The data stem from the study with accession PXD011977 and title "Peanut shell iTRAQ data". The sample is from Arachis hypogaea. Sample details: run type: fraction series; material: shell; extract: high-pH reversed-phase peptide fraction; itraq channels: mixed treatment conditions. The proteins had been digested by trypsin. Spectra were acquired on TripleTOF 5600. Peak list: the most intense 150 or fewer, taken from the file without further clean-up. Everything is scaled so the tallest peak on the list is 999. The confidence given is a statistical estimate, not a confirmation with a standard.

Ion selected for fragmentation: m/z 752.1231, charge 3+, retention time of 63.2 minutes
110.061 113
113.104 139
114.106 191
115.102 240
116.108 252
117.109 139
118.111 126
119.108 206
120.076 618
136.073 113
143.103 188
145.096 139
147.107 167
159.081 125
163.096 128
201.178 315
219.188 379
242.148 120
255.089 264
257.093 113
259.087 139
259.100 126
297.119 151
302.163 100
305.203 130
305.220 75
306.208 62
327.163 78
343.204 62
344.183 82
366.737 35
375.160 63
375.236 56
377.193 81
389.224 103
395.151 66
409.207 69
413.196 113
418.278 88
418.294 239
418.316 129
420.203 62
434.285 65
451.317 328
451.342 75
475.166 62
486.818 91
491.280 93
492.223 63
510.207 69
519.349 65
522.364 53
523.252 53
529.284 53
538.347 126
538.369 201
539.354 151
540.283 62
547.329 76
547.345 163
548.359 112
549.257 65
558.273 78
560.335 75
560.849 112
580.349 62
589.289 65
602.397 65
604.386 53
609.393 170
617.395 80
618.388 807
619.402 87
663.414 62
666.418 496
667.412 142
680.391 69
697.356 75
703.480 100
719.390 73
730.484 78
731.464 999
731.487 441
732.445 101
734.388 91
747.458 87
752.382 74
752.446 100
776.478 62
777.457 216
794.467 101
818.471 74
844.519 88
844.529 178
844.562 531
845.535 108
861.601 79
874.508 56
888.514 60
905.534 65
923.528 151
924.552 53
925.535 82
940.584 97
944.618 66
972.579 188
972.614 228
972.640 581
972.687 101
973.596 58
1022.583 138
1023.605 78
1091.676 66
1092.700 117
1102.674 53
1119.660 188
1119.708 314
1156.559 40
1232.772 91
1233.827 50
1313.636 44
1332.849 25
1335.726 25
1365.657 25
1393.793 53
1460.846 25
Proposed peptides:
* (itraq8)-IEALIQFIVEQGASK(itraq8) (99%)
Modified residues: an iTRAQ 8-plex tag on the N-terminus and an iTRAQ 8-plex tag on K15
Bonds covered: 14 of 14
Peak assignments: 113.104 [reporter ion]; 114.106 [reporter ion]; 115.102 [reporter ion]; 116.108 [reporter ion]; 117.109 [reporter ion]; 118.111 [reporter ion]; 119.108 [reporter ion]; 305.203 [y3++]; 389.224 [y5-NH3++]; 418.294 [b1+]; 434.285 [y1-NH3+]; 451.317 [y1+]; 519.349 [a2+]; 538.347 [y2+]; 547.345 [b2+]; 609.393 [y3+]; 618.388 [b3+]; 666.418 [y4+]; 731.464 [b4+]; 777.457 [y5-NH3+]; 794.467 [y5+]; 844.529 [b5+]; 845.535 [b5+ 13C]; 923.528 [y6+]; 944.618 [a6+]; 972.614 [b6+]; 1022.583 [y7+]; 1102.674 [b7-NH3+]; 1119.660 [b7+]; 1232.772 [b8+]; 1393.793 [y10-NH3+]